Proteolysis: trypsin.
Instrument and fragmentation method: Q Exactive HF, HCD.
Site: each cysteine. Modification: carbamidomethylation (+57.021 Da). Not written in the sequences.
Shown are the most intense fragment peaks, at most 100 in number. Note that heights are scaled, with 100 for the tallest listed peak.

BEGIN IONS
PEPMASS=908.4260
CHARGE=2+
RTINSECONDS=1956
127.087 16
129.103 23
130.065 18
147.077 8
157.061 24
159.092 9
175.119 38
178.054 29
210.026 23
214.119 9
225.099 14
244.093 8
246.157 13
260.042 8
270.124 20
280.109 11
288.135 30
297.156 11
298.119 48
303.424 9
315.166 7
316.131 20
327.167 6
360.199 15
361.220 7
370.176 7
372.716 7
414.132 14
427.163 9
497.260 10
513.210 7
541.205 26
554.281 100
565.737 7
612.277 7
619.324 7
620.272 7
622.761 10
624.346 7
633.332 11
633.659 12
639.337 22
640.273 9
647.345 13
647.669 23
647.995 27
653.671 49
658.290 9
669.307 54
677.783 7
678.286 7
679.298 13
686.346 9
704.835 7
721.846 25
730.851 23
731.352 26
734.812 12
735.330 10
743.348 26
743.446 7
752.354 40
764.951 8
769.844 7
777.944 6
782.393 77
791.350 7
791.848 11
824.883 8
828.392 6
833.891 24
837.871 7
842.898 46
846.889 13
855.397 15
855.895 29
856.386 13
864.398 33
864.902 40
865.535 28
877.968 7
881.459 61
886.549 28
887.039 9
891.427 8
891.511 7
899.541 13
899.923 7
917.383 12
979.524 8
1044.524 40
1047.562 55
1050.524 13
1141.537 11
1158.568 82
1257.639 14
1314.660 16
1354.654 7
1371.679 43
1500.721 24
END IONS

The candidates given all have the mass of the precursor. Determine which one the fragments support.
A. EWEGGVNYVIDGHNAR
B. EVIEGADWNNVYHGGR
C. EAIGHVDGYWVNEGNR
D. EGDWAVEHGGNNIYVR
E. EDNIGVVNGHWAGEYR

A, peptide EWEGGVNYVIDGHNAR. The matched b and y ions number 17 for A, 1 for B, 1 for C, 4 for D and 1 for E.

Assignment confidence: firm
Assigned peaks:
175.119,y1
246.157,y2
360.199,y3
497.260,y4
554.281,y5
669.307,y6
782.393,y7
881.459,y8
1044.524,y9
1158.568,y10
1257.639,y11
1314.660,y12
1371.679,y13
686.346,y13^2+
1500.721,y14
316.131,b2
658.290,b6
1141.537,y10-17
1354.654,y13-17
298.119,b2-18
427.163,b3-18
541.205,b5-18
640.273,b6-18
917.383,b8-18
288.135,a2
214.119,internal-VN
244.093,internal-EGG
159.092,imm(W)